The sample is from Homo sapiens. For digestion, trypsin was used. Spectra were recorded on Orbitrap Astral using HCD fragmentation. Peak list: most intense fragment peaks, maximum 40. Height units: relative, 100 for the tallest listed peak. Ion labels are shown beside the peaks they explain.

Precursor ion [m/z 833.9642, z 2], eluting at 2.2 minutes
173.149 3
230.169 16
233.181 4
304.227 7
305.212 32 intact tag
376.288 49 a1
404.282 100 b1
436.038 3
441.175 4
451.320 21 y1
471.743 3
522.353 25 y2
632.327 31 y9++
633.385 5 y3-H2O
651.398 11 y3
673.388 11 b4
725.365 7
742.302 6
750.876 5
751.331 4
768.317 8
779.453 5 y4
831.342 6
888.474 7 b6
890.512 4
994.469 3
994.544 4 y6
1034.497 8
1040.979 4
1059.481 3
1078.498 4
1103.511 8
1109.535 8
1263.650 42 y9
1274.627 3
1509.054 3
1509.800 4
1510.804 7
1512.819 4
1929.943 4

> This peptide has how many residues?
Its length is 10 residues.

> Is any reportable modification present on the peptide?
Yes, list a TMTpro tag on the N-terminus and a TMTpro tag on K10.

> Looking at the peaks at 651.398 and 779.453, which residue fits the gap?
Difference 128.055, in line with glutamine (Q) (residue mass 128.059).

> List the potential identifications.
(+304.21)-VPGDSQQEAK(+304.21), very strong

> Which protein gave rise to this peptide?
Breast carcinoma-amplified sequence 1 (BCAS1, O75363), residues 207 to 216.

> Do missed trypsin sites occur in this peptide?
Zero missed sites.